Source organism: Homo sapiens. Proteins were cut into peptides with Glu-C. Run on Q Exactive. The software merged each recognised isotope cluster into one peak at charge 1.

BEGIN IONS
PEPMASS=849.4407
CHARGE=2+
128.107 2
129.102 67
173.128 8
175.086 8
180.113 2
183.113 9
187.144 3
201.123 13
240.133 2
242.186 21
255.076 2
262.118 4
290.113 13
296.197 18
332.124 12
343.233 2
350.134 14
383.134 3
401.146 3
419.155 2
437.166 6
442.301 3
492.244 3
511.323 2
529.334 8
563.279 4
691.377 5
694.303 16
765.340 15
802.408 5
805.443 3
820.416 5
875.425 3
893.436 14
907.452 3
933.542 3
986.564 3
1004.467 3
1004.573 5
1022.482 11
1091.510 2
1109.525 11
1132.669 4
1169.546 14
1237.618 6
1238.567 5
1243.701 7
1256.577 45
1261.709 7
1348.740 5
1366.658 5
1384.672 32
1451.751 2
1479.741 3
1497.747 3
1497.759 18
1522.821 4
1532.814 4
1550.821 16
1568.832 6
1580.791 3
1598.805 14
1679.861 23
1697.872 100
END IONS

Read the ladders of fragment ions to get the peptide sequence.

The neutral mass calculated from the precursor m/z 849.4407 and charge 2+ is 1696.867 Da.

The y series goes from the C-terminus, and its starting value is water plus a proton (19.018):
y? 350.134: +331.116 = an unassigned stretch
y? 437.166: +87.032 = S
y? 694.303: +257.137 = a gap that fits E + K, or R + T (order open)
y? 765.340: +71.037 = A
y? 893.436: +128.096 = K
y? 1022.482: +129.046 = E
y? 1169.546: +147.064 = F
y? 1256.577: +87.031 = S
y? 1384.672: +128.095 = K
y? 1497.759: +113.087 = L/I
y? 1598.805: +101.046 = T
From the final y ion to the full peptide (MH+): 99.07 = V

b ladder, starting at 1.007 for a proton, read from the N-terminus:
b2 201.123: +200.116 = a gap that fits L/I + S, or T + V (order open)
b4 442.301: +241.178 = a gap that fits K + L/I (order open)
b5 529.334: +87.033 = S
b7 805.443: +276.109 = a gap that fits E + F (order open)
b8 933.542: +128.099 = K
b9 1004.573: +71.031 = A
b10 1132.669: +128.096 = K
b11 1261.709: +129.040 = E
b12 1348.740: +87.031 = S
b? 1550.821: +202.081 = a gap that fits A + M, or T + T (order open)
From the end of the b ladder to the whole peptide (MH+, less water): 129.04 = E

That gives VTLKSFEKAKES[gap 202.081]E; these steps do not settle the rest. Leu and Ile weigh the same, so both are written L.

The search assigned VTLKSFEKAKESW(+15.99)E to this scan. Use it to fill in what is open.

The gap of 202.081 is W(+15.99), calculated 202.074.
Its calculated mass is 1696.867 Da, and the precursor gives 1696.867.

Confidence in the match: 0.90
Assignments: {"173.128": "a2", "183.113": "b2-H2O", "201.123": "b2", "242.186": "int(LK)", "262.118": "int(SW(+15.99)-CO)", "290.113": "int(SW(+15.99))", "296.197": "b3-H2O", "332.124": "y2-H2O", "343.233": "int(TLK)", "350.134": "y2", "419.155": "y3-H2O", "437.166": "y3", "442.301": "b4", "492.244": "int(KSFE)", "511.323": "b5-H2O", "529.334": "b5", "694.303": "y5", "765.340": "y6", "805.443": "b7", "875.425": "y7-H2O", "893.436": "y7", "933.542": "b8", "986.564": "b9-H2O", "1004.467": "y8-H2O", "1004.573": "b9", "1022.482": "y8", "1132.669": "b10", "1169.546": "y9", "1238.567": "y10-H2O", "1243.701": "b11-H2O", "1256.577": "y10", "1261.709": "b11", "1348.740": "b12", "1366.658": "y11-H2O", "1384.672": "y11", "1479.741": "y12-H2O", "1497.759": "y12", "1522.821": "a13", "1532.814": "b13-H2O", "1550.821": "b13", "1580.791": "y13-H2O", "1598.805": "y13", "1697.872": "precursor"}